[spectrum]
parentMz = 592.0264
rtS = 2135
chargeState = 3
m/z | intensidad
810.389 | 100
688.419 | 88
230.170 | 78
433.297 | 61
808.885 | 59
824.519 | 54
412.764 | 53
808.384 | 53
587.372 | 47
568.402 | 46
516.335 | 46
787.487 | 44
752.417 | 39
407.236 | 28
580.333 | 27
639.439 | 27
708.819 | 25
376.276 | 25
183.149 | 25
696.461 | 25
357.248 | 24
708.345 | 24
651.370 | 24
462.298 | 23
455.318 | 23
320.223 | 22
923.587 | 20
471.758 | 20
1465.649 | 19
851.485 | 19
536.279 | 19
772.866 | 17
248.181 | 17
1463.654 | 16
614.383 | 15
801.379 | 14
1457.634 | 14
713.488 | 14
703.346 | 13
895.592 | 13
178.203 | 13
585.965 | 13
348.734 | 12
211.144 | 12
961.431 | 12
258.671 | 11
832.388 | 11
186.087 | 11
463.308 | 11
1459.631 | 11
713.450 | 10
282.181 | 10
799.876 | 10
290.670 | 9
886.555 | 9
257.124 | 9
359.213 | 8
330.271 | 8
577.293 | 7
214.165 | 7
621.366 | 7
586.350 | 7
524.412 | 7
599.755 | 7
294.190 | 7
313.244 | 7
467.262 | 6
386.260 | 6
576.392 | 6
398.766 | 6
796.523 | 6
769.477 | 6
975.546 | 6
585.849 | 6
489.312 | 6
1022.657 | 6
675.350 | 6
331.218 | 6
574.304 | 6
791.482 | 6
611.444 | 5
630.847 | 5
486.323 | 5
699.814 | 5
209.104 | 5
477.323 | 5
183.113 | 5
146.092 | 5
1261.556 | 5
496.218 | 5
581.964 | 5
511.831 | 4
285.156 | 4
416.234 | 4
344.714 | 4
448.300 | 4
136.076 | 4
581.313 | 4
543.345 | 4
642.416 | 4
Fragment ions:
376.276	y1 +K[TMT6plex]
433.297	y2 +G
580.333	y3 +M[Oxidation]
290.670	y3^2
651.370	y4 +A
752.417	y5 +T
851.485	y6 +V
455.318	b2 +K[TMT6plex]P
568.402	b3 +I
639.439	b4 +A
320.223	b4^2
696.461	b5 +G
348.734	b5^2
824.519	b6 +Q
412.764	b6^2
923.587	b7 +V
462.298	b7^2
1022.657	b8 +V
511.831	b8^2
516.335	y3-64
258.671	y3-64^2
587.372	y4-64
688.419	y5-64
787.487	y6-64
886.555	y7-64
330.271	a1
611.444	a4
796.523	a6
895.592	a7
586.350	parent-17^3
257.124	int. AGQ
282.181	int. PIA
285.156	int. GQV
467.262	int. PIAGQ
230.170	tag ion
Assignment: K[TMT6plex]PIAGQVVTAM[Oxidation]GK[TMT6plex]
Estimated confidence: 0.99
Molecular formula: C73[13C]8H142N18[15N]2O21S
Error: -0.8 ppm
Matched intensity: 52%
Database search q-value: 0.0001
Source protein: Paxillin (Pxn, Q8VI36)
Protein positions: 363-375
Protein's organism: Mus musculus
Observed mass: 1773.057 Da
Residues whose order the peaks leave open: K1-P2

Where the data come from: Derived from Mus musculus. Recorded for this sample: run type: fraction series; material: liver; genotype: Hlcs floxed; time: 24 h fasted; tmt mix: eGFP-injected control and iCre-injected Hlcs liver knockout; fraction: 6. The sample was digested using trypsin. Note that the data were acquired on Orbitrap Fusion Lumos with HCD fragmentation.